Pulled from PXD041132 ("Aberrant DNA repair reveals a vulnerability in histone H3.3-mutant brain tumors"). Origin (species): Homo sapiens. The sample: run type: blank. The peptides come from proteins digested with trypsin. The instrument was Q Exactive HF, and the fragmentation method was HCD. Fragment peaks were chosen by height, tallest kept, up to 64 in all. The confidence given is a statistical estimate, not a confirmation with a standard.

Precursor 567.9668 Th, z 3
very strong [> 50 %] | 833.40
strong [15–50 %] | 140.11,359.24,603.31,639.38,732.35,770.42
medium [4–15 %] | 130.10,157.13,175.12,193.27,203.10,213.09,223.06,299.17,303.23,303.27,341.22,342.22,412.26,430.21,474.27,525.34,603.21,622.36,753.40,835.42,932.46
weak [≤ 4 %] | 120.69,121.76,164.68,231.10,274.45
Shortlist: {"(+56.03)-KGVAINMVTEEDK(+56.03)R": "70%", "K(+56.03)GVAINMVTEEDK(+56.03)R": "15%"}
Source protein: Eukaryotic initiation factor 4A-I (EIF4A1, P60842); Species: Homo sapiens; Precursor neutral mass: 1700.879 Da
Explained peaks (first sequence):
- 833.40: y6+
- 359.24: y2+
- 639.38: b6+
- 732.35: y5+
- 603.31: y4+
- 770.42: b7+
- 341.22: b3+
- 932.46: y7+
- 622.36: b6-NH3+
- 175.12: y1+
- 412.26: b4+
- 525.34: b5+
- 474.27: y3+
- 753.40: b7-NH3+
- 342.22: y2-NH3+
- 203.10: int(TE-CO)
- 157.13: a1+
- 213.09: int(TE-H2O)
- 430.21: int(AINM)
- 299.17: int(AIN)
- 231.10: int(TE)